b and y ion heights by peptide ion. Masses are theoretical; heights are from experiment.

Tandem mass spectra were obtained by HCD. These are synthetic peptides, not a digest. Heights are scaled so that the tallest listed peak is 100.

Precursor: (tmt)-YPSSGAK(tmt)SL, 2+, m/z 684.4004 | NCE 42
393.234 100 b1
488.287 3 y8++
490.286 5 b2
575.337 6 b7++
576.392 25 y3
577.318 7 b3
618.853 2 b8++
647.429 10 y4
664.350 6 b4
704.450 16 y5
721.372 7 b5
791.482 19 y6
792.409 5 b6
878.514 22 y7
975.567 90 y8

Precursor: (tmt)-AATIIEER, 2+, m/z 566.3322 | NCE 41
175.119 95 y1
301.207 28 b1
304.162 100 y2
372.244 26 b2
433.204 6 y3
473.292 86 b3
546.288 7 y4
586.376 91 b4
659.372 7 y5
699.460 34 b5
760.420 8 y6
828.503 26 b6
831.457 15 y7

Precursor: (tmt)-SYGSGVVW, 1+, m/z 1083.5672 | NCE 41
205.097 7 y1
304.166 4 y2
317.202 81 b1
480.266 35 b2
537.287 44 b3
624.319 69 b4
681.341 100 b5
780.409 13 b6

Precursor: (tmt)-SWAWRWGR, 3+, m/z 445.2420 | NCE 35
175.119 80 y1
232.140 24 y2
317.202 41 b1
380.703 7 y5++
416.222 13 y6++
418.220 96 y3
458.753 31 b5++
503.282 82 b2
509.262 24 y7++
574.319 100 b3
760.398 16 y5

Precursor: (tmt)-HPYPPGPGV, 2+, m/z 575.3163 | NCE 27
272.160 21 y3
329.182 2 y4
362.703 9 b4++
367.229 16 b1
426.235 15 y5
439.740 5 b6++
464.282 2 b2
488.266 1 b7++
516.777 9 b8++
523.287 100 y6
627.345 97 b3
724.398 5 b4
783.404 2 y8
878.472 16 b6

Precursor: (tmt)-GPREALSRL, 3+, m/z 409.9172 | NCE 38
132.102 13 y1
270.676 36 b3++
287.192 100 b1
288.203 11 y2
335.198 21 b4++
370.716 34 b5++
375.235 89 y3
384.244 13 b2
427.258 41 b6++
470.774 47 b7++
488.319 49 y4
559.356 50 y5
688.399 29 y6
740.425 2 b5

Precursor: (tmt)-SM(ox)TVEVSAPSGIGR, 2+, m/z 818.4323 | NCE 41
175.119 69 y1
232.140 21 y2
317.202 70 b1
345.224 9 y3
402.246 25 y4
464.238 10 b2
489.278 7 y5
565.285 15 b3
586.331 58 y6
657.368 40 y7
664.354 10 b4
744.400 43 y8
793.396 25 b5
843.468 76 y9
892.465 7 b6
972.511 39 y10
979.497 7 b7
1050.534 4 b8
1071.579 100 y11
1172.627 34 y12